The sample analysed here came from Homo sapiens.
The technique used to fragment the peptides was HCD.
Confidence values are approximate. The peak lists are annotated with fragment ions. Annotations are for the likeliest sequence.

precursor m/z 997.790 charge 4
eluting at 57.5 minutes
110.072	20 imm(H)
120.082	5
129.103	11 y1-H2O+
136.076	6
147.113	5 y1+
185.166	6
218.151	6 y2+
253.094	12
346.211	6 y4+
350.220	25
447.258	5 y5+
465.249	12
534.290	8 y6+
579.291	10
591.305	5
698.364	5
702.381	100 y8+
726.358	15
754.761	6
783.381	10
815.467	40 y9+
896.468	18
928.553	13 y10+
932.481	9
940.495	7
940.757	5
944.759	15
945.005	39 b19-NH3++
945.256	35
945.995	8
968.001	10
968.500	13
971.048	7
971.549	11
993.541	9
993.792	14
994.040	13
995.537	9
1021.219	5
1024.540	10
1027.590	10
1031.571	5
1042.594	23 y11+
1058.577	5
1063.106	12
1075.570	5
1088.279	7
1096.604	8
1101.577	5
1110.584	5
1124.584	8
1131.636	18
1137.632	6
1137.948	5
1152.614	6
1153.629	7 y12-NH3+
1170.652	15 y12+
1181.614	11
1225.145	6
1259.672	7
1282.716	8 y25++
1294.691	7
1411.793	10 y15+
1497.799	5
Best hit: TVHAITATQKTVDGPSGKLWRDGRGALQNIIPASTGAAK picked at isotope +1
ID confidence: 50%
Next best: TVHAITATQ[Deamidated]KTVDGPSGKLWRDGRGALQNIIPASTGAAK (confidence 40%)
The 1 Da shift has two readings: isotope or deamidation.
Source protein: Glyceraldehyde-3-phosphate dehydrogenase (GAPDH, P04406); Protein's organism: Homo sapiens; Neutral mass: 3987.131 Da (M+1 peak)